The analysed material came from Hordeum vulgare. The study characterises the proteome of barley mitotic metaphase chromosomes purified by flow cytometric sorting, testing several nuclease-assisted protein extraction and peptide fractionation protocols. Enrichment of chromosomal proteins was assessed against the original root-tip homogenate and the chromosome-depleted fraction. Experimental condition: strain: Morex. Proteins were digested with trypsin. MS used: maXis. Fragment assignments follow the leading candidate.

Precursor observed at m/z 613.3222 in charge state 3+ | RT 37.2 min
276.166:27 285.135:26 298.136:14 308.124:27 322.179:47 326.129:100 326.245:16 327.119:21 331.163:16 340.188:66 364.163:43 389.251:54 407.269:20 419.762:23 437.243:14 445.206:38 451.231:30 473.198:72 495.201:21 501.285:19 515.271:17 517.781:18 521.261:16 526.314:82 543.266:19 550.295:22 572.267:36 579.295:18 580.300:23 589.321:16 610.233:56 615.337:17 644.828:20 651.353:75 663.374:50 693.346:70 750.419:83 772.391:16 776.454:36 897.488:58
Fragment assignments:
  276.166 y(2)
  389.251 y(3)
  526.314 y(4)
  663.374 y(5)
  776.454 y(6)
  580.300 y(9)++
  693.346 y(11)++
  340.188 b(3)
  437.243 y(7)-H2O++
  322.179 b(3)-H2O
  579.295 b(10)-H2O++
  364.163 internal PEH
  495.201 internal PEHM
  610.233 internal PEHMD
Candidates:
1. ELPIPEHMDIHHLTR - high
Formula: C81H128N24O23S
Calculated monoisotopic mass: 1836.9305 Da
Cleavages seen: 8 of 14
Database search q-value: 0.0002